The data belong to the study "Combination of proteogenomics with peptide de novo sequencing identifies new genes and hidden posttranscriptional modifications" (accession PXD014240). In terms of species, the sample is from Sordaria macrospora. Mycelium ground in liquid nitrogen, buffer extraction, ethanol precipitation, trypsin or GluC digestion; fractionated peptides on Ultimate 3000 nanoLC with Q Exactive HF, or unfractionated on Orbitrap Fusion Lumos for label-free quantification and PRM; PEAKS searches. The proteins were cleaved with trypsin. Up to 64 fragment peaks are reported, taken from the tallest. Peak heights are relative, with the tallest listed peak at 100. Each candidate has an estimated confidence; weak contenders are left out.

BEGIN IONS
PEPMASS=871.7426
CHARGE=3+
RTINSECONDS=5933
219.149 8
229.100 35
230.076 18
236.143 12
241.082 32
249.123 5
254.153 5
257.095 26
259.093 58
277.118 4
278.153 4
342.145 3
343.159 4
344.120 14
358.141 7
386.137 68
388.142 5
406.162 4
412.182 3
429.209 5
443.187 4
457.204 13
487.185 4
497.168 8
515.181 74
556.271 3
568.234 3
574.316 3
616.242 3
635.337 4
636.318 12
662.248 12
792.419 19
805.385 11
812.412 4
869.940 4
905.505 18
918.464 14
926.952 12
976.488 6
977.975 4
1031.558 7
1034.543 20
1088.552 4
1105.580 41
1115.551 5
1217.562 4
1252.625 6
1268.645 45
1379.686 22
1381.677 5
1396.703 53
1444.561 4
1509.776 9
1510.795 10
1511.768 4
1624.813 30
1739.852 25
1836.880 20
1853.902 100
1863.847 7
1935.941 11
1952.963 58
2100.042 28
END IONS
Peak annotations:
b4+ 515.181
b3+ 386.137
int(EE) 259.093
y11+ 1396.703
y10+ 1268.645
y9+ 1105.580
a2+ 229.100
int(EE-H2O) 241.082
b2+ 257.095
y11-NH3+ 1379.686
y8+ 1034.543
y6+ 792.419
int(ND) 230.076
y7+ 905.505
int(NDN) 344.120
int(NDNI) 457.204
b5+ 662.248
y15++ 926.952
y5+ 636.318
y12+ 1509.776
b4-H2O+ 497.168
a3+ 358.141
y16++ 976.488
int(EF-CO) 249.123
y9-NH3+ 1088.552
int(VNDN) 443.187
int(EF) 277.118
y14++ 869.940
y2+ 278.153
y13++ 812.412
int(EEF) 406.162
int(DNI) 343.159
a4+ 487.185
Rank 1: C[Pyro-carbamidomethyl]LEEFVNDNIQYAEIRPNFMK (more likely than not, 75%)
Observed mass: 2612.206 Da